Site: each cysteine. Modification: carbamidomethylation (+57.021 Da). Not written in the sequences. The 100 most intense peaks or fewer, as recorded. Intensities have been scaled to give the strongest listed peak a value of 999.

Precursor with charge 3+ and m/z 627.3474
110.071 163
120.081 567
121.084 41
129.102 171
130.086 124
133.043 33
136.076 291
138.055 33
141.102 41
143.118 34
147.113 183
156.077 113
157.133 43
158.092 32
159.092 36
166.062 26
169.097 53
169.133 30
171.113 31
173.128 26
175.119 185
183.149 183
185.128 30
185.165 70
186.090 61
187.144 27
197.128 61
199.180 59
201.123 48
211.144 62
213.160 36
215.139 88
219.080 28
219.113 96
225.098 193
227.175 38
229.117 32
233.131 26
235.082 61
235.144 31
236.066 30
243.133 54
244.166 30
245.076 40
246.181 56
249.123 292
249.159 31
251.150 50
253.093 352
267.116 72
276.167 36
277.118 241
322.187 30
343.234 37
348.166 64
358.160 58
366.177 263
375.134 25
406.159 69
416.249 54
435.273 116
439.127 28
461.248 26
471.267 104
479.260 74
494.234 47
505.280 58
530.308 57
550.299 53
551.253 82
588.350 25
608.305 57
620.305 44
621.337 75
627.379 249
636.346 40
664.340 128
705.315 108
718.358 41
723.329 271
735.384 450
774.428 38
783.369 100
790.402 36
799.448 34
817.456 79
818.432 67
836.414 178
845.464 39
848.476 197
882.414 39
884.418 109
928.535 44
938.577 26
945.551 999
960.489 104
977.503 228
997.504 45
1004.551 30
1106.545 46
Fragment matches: 147.113 = y1 | 416.249 = y4 | 945.551 = y8 | 253.093 = b2 | 366.177 = b3 | 479.260 = b4 | 608.305 = b5 | 723.329 = b6 | 836.414 = b7 | 129.102 = y1-H2O | 130.086 = y1-NH3 | 235.082 = b2-H2O | 236.066 = b2-NH3 | 348.166 = b3-H2O | 461.248 = b4-H2O | 705.315 = b6-H2O | 225.098 = a2 | 621.337 = p-H2O(3+) | 358.160 = internal-IED | 530.308 = internal-PIYR | 110.071 = H immonium | 136.076 = Y immonium
Proposed peptide: N(deam)HLIEDLVPIYRPATK [0.99]
Modified residues: deamidation on N1 | Molecular formula: C86H138N22O25 | Calculated mass: 1879.0203 Da | Explained intensity: 39% | Bonds covered: 9 of 15 | Measured neutral mass: 1879.020 Da

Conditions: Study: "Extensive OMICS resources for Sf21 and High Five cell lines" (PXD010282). Organisms in this study: Spodoptera frugiperda and Trichoplusia ni. The sample: strain: Sf21; material: cells; extract: tryptic peptides, high pH reversed-phase prefractionated; method: MaxQuant Andromeda peak list, HCD FTMS. Peptides were generated by digestion with trypsin. Processing: isotope clusters collapsed and converted to charge 1; other peaks left as measured.